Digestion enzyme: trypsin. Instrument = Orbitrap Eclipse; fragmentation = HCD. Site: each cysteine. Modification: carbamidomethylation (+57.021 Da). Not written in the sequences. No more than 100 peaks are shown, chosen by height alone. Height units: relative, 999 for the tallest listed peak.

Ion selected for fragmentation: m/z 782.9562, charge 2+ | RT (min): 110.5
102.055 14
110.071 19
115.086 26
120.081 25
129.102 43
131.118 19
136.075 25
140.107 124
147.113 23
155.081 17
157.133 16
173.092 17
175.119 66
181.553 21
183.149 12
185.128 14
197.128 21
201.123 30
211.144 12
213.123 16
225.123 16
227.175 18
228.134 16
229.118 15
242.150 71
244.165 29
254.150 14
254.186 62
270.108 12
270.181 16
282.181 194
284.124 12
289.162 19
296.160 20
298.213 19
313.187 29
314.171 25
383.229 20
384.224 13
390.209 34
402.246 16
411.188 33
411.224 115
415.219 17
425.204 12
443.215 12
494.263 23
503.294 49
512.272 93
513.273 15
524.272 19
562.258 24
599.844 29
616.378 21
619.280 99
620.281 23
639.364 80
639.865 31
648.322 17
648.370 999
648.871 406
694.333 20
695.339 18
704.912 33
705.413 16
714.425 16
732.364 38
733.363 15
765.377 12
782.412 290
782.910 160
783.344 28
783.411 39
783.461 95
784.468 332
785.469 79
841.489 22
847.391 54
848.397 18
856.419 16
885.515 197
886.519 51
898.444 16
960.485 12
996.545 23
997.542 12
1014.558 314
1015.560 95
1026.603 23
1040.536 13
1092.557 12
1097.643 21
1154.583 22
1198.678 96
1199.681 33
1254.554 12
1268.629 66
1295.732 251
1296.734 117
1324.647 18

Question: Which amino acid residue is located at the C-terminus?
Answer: R (arginine).

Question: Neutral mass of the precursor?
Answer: (m/z − 1.00728) × 2 = 1563.898 Da.

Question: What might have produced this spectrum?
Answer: VGIPK(+56.03)ETPALTINR
Chance of being right: 90%

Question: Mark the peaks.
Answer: 102.055 = immonium E, 129.102 = a2+, 157.133 = internal-AL-CO, 175.119 = y1+, 183.149 = internal-IP-CO, 185.128 = internal-AL, 211.144 = internal-IP, 228.134 = internal-IN, 254.186 = internal-PK(+56.03)-CO, 270.181 = b3+, 282.181 = internal-PK(+56.03), 289.162 = y2+, 296.160 = internal-K(+56.03)E-H2O, 314.171 = internal-K(+56.03)E, 383.229 = internal-TPAL, 384.224 = y7-NH3++, 402.246 = y3+, 411.224 = internal-PK(+56.03)E, 415.219 = internal-K(+56.03)ET, 503.294 = y4+, 512.272 = internal-PK(+56.03)ET, 513.273 = internal-PK(+56.03)ET isotope, 599.844 = y10++, 616.378 = y5+, 639.364 = y11-H2O++, 639.865 = y11-H2O++ isotope, 648.370 = y11++, 648.871 = y11++ isotope, 704.912 = y12++, 705.413 = y12++ isotope, 885.515 = y8+, 886.519 = y8+ isotope, 996.545 = y9-H2O+, 997.542 = y9-H2O+ isotope, 1014.558 = y9+, 1015.560 = y9+ isotope, 1198.678 = y10+, 1199.681 = y10+ isotope, 1295.732 = y11+, 1296.734 = y11+ isotope